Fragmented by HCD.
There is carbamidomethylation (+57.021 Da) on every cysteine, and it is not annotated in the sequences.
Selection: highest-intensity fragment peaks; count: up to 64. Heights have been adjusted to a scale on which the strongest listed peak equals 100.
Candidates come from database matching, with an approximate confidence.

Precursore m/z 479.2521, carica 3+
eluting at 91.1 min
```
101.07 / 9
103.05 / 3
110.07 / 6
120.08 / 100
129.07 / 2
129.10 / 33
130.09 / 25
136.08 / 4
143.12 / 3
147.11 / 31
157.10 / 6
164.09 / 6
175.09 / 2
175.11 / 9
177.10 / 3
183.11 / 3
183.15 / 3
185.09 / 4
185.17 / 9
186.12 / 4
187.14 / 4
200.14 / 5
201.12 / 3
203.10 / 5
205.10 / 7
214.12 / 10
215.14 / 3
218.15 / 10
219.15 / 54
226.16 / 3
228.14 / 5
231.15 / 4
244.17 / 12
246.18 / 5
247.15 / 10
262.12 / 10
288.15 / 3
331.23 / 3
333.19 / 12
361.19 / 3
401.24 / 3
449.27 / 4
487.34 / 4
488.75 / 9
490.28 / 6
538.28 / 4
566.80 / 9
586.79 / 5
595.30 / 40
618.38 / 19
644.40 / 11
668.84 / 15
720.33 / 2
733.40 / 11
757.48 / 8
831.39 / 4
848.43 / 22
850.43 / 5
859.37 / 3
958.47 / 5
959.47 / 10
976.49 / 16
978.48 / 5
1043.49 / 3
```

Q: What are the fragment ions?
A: 120.08 [immonium F]; 219.15 [a2]; 595.30 [y11 2+]; 129.10 [y1-H2O]; 147.11 [y1]; 130.09 [y1-NH3]; 848.43 [y7]; 618.38 [y5]; 976.49 [y8]; 668.84 [y12 2+]; 333.19 [a4]; 733.40 [y6]; 214.12 [internal GGV]; 218.15 [y2]; 247.15 [b2]; 262.12 [internal FGG]; 959.47 [y8-NH3]; 566.80 [y10 2+]; 488.75 [y8 2+]; 101.07 [immonium Q]; 205.10 [internal FG]; 157.10 [internal GV]; 228.14 [internal VQ]; 200.14 [y2-H2O]; 958.47 [y8-H2O]; 586.79 [y11-NH3 2+]; 538.28 [y9 2+]; 487.34 [y4]; 177.10 [internal FG-CO]; 361.19 [b4]; 288.15 [internal MR]; 201.12 [y2-NH3]; 331.23 [y3]

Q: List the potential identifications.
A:
- VFGGVQDDMRIAK (very strong, 99%)

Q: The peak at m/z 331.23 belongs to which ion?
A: That's y3 at m/z 331.23, in other words the last 3 residues (IAK), charge 1+.

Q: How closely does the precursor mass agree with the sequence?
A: Taking 479.2503 as the calculated m/z, the error equals +3.9 ppm.

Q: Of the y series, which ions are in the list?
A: y1, y2, y3, y4, y5, y6, y7, y8, y9, y10, y11 and y12.

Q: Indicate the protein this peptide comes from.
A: Aldehyde dehydrogenase X, mitochondrial (ALDH1B1, P30837), residues 402 to 414.